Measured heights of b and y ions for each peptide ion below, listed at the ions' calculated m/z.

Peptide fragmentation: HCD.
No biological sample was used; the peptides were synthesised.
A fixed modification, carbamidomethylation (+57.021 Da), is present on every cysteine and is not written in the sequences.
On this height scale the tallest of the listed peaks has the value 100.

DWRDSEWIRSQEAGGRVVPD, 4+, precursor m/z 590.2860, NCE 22
710.016 = 100 b18³⁺
231.098 = 48 y2
794.861 = 15 b12²⁺
699.378 = 13 y7
134.045 = 5 y1
730.339 = 5 b11²⁺
692.371 = 5 y13²⁺
676.993 = 5 b17³⁺
770.416 = 4 y8
785.410 = 4 y14²⁺
530.243 = 4 b12³⁺
789.316 = 3 b6
395.162 = 3 b6²⁺
635.829 = 2 y12²⁺
488.201 = 2 b7²⁺
830.379 = 2 b13²⁺
523.943 = 1 y14³⁺
385.711 = 1 y8²⁺
553.922 = 1 b13³⁺
642.357 = 1 y6
330.166 = 1 y3
350.193 = 1 y7²⁺
487.229 = 1 b11³⁺

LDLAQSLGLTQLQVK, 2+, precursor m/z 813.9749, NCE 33
886.536 = 100 y8
1086.652 = 65 y10
342.202 = 54 b3
229.118 = 45 b2
716.430 = 41 y6
999.620 = 35 y9
374.240 = 23 y3
1214.710 = 22 y11
487.324 = 20 y4
413.239 = 18 b4
829.514 = 18 y7
1285.747 = 16 y12
147.113 = 16 y1
246.181 = 13 y2
615.382 = 11 y5
541.298 = 9 b5
741.414 = 6 b7
628.330 = 5 b6

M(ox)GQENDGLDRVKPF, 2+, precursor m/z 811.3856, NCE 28
263.139 = 100 y2
680.320 = 41 b12²⁺
1359.632 = 27 b12
931.536 = 16 y8
333.123 = 12 b3
391.234 = 11 y3
616.272 = 10 b11²⁺
691.235 = 10 b6
728.846 = 10 b13²⁺
1231.537 = 9 b11
646.404 = 9 y5
462.165 = 7 b4
1160.606 = 7 y10
737.868 = 6 y13²⁺
1289.648 = 6 y11
566.738 = 5 b10²⁺
205.064 = 4 b2
761.430 = 4 y6
1046.563 = 4 y9
709.357 = 4 y12²⁺
976.368 = 3 b9
1132.469 = 3 b10
576.208 = 2 b5
874.515 = 1 y7
490.302 = 1 y4
861.341 = 1 b8
1474.729 = 1 y13
466.272 = 1 y8²⁺
645.328 = 1 y11²⁺
1417.707 = 1 y12
580.807 = 1 y10²⁺
166.086 = 1 y1

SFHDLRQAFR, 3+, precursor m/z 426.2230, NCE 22
521.781 = 100 y8²⁺
395.738 = 88 y6²⁺
453.251 = 27 y7²⁺
487.194 = 25 b4
235.108 = 7 b2
372.167 = 5 b3
595.315 = 4 y9²⁺
521.283 = 3 y4
378.693 = 2 b6²⁺
175.119 = 2 y1
393.224 = 2 y3
339.196 = 1 y5²⁺
442.722 = 1 b7²⁺
478.241 = 1 b8²⁺

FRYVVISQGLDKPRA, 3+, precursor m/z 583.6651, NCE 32
665.377 = 100 b5
756.436 = 78 y7
586.331 = 52 y5
778.461 = 51 b6
471.304 = 39 y4
971.527 = 32 y9
343.209 = 31 y3
566.309 = 30 b4
486.267 = 27 y9²⁺
378.722 = 26 y7²⁺
1050.573 = 24 b9
865.493 = 20 b7
699.415 = 18 y6
884.495 = 18 y8
236.156 = 12 y4²⁺
442.751 = 10 y8²⁺
525.790 = 9 b9²⁺
993.552 = 7 b8
333.192 = 6 b5²⁺
542.809 = 6 y10²⁺
293.669 = 6 y5²⁺
350.211 = 6 y6²⁺
1278.684 = 6 b11
433.250 = 5 b7²⁺
389.734 = 5 b6²⁺
304.177 = 5 b2
1084.611 = 5 y10
752.420 = 3 b13²⁺
467.240 = 3 b3
1163.657 = 3 b10
283.658 = 2 b4²⁺

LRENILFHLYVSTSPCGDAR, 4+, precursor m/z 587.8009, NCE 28
338.148 = 100 y6²⁺
675.288 = 75 y6
650.364 = 52 b10²⁺
699.898 = 46 b11²⁺
246.156 = 33 y2
578.235 = 32 y5
568.832 = 29 b9²⁺
418.204 = 22 y4
743.414 = 20 b12²⁺
512.290 = 17 b8²⁺
381.664 = 10 y7²⁺
886.515 = 8 b7
837.454 = 7 b14²⁺
626.362 = 5 b5
739.446 = 4 b6
762.320 = 4 y7
1023.573 = 4 b8
175.119 = 4 y1
793.938 = 3 b13²⁺
1136.657 = 3 b9
513.278 = 3 b4
289.621 = 1 y5²⁺
361.183 = 1 y3
433.912 = 1 b10³⁺
399.235 = 1 b3

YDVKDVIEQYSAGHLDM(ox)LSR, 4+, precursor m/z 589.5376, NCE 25
633.301 = 100 y11²⁺
551.769 = 92 y10²⁺
720.356 = 47 b6
697.330 = 36 y12²⁺
761.851 = 30 y13²⁺
508.253 = 30 y9²⁺
833.440 = 28 b7
481.745 = 18 b8²⁺
693.018 = 16 y18³⁺
731.360 = 15 y19³⁺
279.098 = 14 b2
962.483 = 14 b8
472.735 = 13 y8²⁺
545.774 = 13 b9²⁺
1090.542 = 10 b9
422.536 = 10 y11³⁺
637.297 = 9 y5
175.119 = 9 y1
659.995 = 8 y17³⁺
444.224 = 6 y7²⁺
465.222 = 5 y12³⁺
750.381 = 5 y6
506.261 = 4 b4
262.151 = 4 y2
417.224 = 4 b7²⁺

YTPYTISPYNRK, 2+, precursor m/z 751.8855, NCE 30
619.830 = 100 y10²⁺
764.405 = 38 y6
978.537 = 28 y8
1238.653 = 24 y10
677.373 = 24 y5
877.489 = 19 y7
362.171 = 15 b3
1141.600 = 9 y9
265.118 = 8 b2
670.354 = 8 y11²⁺
571.304 = 6 y9²⁺
489.772 = 6 y8²⁺
580.320 = 1 y4
525.234 = 1 b4
382.706 = 1 y6²⁺
417.257 = 1 y3
626.282 = 1 b5
439.248 = 1 y7²⁺

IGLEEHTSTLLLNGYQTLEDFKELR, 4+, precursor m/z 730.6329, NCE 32
806.902 = 100 y13²⁺
936.479 = 73 y7
749.880 = 69 y12²⁺
1081.552 = 63 b10
1150.610 = 59 y9
863.444 = 54 y14²⁺
968.468 = 49 b9
1194.636 = 44 b11
288.203 = 40 y2
1049.563 = 37 y8
692.409 = 33 y5
639.838 = 29 y10²⁺
721.370 = 29 y11²⁺
575.809 = 25 y9²⁺
417.246 = 25 y3
1278.669 = 21 y10
541.280 = 21 b10²⁺
919.986 = 18 y15²⁺
484.738 = 17 b9²⁺
171.113 = 15 b2
175.119 = 15 y1
780.389 = 15 b7
545.341 = 12 y4
679.341 = 12 b6
597.822 = 11 b11²⁺
936.147 = 9 y24³⁺
867.421 = 8 b8
525.285 = 8 y8²⁺
346.708 = 7 y5²⁺
542.282 = 6 b5
468.743 = 6 y7²⁺
739.896 = 6 b14²⁺
1498.754 = 4 y12
976.528 = 4 y16²⁺
1307.721 = 4 b12
284.197 = 4 b3
654.364 = 4 b12²⁺
1070.568 = 3 y18²⁺
1612.797 = 3 y13
793.417 = 3 y20³⁺
390.698 = 3 b7²⁺
1027.052 = 3 y17²⁺
413.239 = 2 b4
538.270 = 2 y13³⁺
1441.732 = 2 y11
836.431 = 2 y21³⁺
1189.621 = 2 y20²⁺
917.140 = 2 y23³⁺
879.445 = 2 y22³⁺
1121.092 = 2 y19²⁺
273.174 = 1 y4²⁺
434.214 = 1 b8²⁺